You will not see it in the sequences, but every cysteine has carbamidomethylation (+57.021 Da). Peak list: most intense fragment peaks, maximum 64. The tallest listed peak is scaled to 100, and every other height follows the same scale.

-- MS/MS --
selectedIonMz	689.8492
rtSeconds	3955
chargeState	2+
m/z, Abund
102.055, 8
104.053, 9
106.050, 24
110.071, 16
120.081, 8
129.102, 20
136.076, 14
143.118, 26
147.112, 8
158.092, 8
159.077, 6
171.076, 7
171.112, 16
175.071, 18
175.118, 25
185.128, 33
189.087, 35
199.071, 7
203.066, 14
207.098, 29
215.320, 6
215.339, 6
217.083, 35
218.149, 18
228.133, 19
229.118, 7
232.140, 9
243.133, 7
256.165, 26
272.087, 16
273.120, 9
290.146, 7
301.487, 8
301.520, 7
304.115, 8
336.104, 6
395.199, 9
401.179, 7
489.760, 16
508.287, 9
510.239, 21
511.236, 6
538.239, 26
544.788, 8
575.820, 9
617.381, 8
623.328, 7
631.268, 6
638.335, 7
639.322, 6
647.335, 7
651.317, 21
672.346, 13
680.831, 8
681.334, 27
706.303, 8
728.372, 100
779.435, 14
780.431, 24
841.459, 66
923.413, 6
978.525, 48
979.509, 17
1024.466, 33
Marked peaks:
y6: 728.372
y7: 841.459
y8: 978.525
p-NH3++: 681.334
internal LG-CO: 143.118
b5: 538.239
y1: 175.118
b6: 651.317
a5: 510.239
internal LG: 171.112
y8++: 489.760
imm H: 110.071
imm Y: 136.076
b3: 273.120
y3: 395.199
y4: 508.287
y2: 232.140
p-H2O++: 680.831
y1-NH3: 158.092
b4: 401.179
a6: 623.328
b2: 159.077
y11++: 639.322
Likeliest peptide: TGNQHLGYLYGR 0.99
Modified residues: none
Chemical formula: C61H91N19O18
Theoretical neutral mass: 1377.6789 Da
Mass error: +3.6 ppm
Explained intensity: 47%
Bond coverage: 10 of 11
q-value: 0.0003
From protein: Nuclear protein localization protein 4 homolog (NPLOC4, A0A8V1ADC7)
Species: Gallus gallus
Neutral mass: 1377.684 Da
Order not fixed by the main ion series: G7-Y8

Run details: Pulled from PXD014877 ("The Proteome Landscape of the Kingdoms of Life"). Proteins were proteolysed with trypsin. Note that the data were acquired on Q Exactive with HCD fragmentation.